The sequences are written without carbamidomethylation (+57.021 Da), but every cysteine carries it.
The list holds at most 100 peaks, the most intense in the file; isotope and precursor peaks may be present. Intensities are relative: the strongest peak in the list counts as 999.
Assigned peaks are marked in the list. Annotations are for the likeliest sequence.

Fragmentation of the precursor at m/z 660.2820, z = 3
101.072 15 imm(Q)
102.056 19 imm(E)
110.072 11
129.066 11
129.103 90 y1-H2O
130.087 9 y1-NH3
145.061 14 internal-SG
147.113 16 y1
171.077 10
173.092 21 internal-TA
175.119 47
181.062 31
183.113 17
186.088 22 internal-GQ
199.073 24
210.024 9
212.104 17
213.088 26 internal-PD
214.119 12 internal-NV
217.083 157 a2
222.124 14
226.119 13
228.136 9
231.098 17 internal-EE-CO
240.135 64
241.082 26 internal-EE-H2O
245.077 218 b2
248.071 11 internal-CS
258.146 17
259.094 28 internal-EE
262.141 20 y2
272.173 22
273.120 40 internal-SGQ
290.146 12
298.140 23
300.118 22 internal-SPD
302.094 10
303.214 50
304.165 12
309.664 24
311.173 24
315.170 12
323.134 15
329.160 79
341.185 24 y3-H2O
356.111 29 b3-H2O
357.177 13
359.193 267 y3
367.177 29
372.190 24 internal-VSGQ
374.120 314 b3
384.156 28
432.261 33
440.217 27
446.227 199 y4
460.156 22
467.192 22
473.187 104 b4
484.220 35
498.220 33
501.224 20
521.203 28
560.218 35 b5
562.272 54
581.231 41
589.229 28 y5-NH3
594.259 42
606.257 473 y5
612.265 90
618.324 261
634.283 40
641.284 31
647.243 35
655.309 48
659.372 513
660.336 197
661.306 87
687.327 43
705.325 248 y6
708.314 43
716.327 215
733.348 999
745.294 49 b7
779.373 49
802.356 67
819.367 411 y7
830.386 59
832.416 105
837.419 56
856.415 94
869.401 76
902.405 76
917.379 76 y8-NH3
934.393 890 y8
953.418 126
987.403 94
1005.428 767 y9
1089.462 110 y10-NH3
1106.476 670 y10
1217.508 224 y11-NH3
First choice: DEEVSGQQTADNVCSPDK
Estimated probability: 99%
Mods: only the fixed ones
Molecular formula: C77H123N23O36S
Share of listed intensity explained: 56%
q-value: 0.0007
Source protein: SAG-related sequence SRS22I (TGRH88_031990, A0A7J6K7T7)
Protein positions: 47-64
Observed mass: 1977.824 Da
Termini: one end was not made by the enzyme
Order not shown by the fragments: D1-E2, G6-Q7

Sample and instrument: Species in the dataset: Homo sapiens and Toxoplasma gondii RH. Experimental condition: strain: RH AP2XII-1 mAID / AP2XI-2 mAID; material: infected human foreskin fibroblast cells; genotype: AP2XII-1 and AP2XI-2 conditional double knockdown (auxin-inducible degron); treatment: indole-3-acetic acid (AP2 depletion); time: 48 h; medium: DMEM with 10% fetal bovine serum. Proteolysis: trypsin. Instrument for these spectra: Q Exactive HF.